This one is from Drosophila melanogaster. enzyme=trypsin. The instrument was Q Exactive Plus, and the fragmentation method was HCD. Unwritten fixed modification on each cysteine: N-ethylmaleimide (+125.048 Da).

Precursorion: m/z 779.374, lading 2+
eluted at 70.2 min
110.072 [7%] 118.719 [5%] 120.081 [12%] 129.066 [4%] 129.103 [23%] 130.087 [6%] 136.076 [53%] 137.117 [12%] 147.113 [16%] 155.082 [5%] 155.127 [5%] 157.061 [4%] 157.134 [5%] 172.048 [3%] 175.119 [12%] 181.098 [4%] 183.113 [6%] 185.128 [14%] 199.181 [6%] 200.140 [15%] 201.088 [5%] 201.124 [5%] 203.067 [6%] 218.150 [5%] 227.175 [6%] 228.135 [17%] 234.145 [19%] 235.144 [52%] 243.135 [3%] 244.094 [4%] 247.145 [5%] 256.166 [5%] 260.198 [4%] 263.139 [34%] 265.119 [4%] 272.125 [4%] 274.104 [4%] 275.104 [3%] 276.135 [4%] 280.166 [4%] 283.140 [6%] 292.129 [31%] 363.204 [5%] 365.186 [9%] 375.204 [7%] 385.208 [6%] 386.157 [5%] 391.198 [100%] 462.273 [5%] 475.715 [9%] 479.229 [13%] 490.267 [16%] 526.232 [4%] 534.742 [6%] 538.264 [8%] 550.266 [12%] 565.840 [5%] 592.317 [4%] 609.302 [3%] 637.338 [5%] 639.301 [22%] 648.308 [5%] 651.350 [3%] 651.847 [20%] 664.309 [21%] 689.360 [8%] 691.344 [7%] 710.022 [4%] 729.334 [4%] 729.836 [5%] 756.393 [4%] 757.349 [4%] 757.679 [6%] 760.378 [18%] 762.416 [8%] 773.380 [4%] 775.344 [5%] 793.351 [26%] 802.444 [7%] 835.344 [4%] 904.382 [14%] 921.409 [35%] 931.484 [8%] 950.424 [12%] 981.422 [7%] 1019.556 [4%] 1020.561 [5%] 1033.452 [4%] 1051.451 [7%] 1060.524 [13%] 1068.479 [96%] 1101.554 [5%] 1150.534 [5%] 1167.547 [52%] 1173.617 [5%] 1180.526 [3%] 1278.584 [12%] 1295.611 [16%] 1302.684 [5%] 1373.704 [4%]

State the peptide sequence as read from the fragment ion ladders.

Precursor m/z 779.374, charge 2+, neutral mass 1556.733 Da.

y ions, from the C-terminus, starting at water plus a proton (19.018):
y1 147.113: +128.095 = K
y2 234.145: +87.032 = S
y3 365.186: +131.041 = M
y4 479.229: +114.043 = N
y5 550.266: +71.037 = A
y6 664.309: +114.043 = N
y7 793.351: +129.042 = E
y8 921.409: +128.058 = Q
y9 1068.479: +147.070 = F
y10 1167.547: +99.068 = V
y11 1295.611: +128.064 = Q
Step from the last y ion to MH+: 262.13 = a gap that may be V + Y (this step gives no order)

b series (read from the N-terminus; start 1.007, a proton):
b2 263.139: +262.132 = a gap that may be V + Y (this step gives no order)
b3 391.198: +128.059 = Q
b4 490.267: +99.069 = V
b5 637.338: +147.071 = F

From these steps alone: <262.132>QVFQENANMSK.

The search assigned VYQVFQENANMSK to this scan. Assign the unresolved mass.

262.132 Da is VY, whose residues add up to 262.132.
Its calculated mass is 1556.729 Da, and the precursor gives 1556.733.

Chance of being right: 99%
Fragment matches:
- 147.11: y(1)
- 234.15: y(2)
- 365.19: y(3)
- 479.23: y(4)
- 550.27: y(5)
- 664.31: y(6)
- 793.35: y(7)
- 921.41: y(8)
- 1068.48: y(9)
- 534.74: y(9)^2
- 1167.55: y(10)
- 1295.61: y(11)
- 648.31: y(11)^2
- 729.84: y(12)^2
- 263.14: b(2)
- 391.20: b(3)
- 490.27: b(4)
- 637.34: b(5)
- 129.10: y(1)-H2O
- 130.09: y(1)-NH3
- 775.34: y(7)-H2O
- 904.38: y(8)-NH3
- 1051.45: y(9)-NH3
- 526.23: y(9)-NH3^2
- 1278.58: y(11)-NH3
- 639.30: y(11)-H2O^2
- 235.14: a(2)
- 363.20: a(3)
- 462.27: a(4)
- 200.14: internal QV-CO
- 228.14: internal QV
- 244.09: internal EN
- 247.15: internal VF
- 276.14: internal FQ
- 292.13: internal YQ
- 375.20: internal QVF
- 538.26: internal YQVF
- 120.08: immonium F
- 136.08: immonium Y